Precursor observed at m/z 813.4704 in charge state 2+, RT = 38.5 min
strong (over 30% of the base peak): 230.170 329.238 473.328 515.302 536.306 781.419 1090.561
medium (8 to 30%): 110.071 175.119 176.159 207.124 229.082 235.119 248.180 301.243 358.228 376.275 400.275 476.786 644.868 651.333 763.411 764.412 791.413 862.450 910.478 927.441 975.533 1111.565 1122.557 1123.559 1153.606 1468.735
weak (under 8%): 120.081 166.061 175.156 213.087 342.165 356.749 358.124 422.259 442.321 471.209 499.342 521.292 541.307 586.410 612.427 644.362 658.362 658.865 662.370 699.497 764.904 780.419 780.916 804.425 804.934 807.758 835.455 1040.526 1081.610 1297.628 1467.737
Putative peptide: [+229.1629]-QYYQDIIPK[+229.1629], probability 0.90
PTMs: a TMT 6/10/11-plex tag on the N-terminus and a TMT 6/10/11-plex tag on K9
Chemical formula: C71[13C]8H122N14[15N]2O20
Monoisotopic mass: 1624.9230 Da
Precursor mass error: +2.0 ppm
Share of listed intensity explained: 20%
Backbone bonds with an ion: 6 of 8
Precursor neutral mass: 1624.926 Da
Residues the ladder does not order: Y3-D5
Peak identities: intact tag = 230.170 | y2 = 473.328 | y1 = 376.275 | b1 = 358.228 | b5 = 927.441 | b7 = 1153.606 | b6 = 1040.526 | b2 = 521.292 | y3 = 586.410 | y4 = 699.497

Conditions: Source species: Oceanidesulfovibrio marinus. Recorded for this sample: run type: fraction series; strain: CS1; material: cells. Protein cleavage by trypsin. Spectra were recorded on Q Exactive Plus using HCD fragmentation.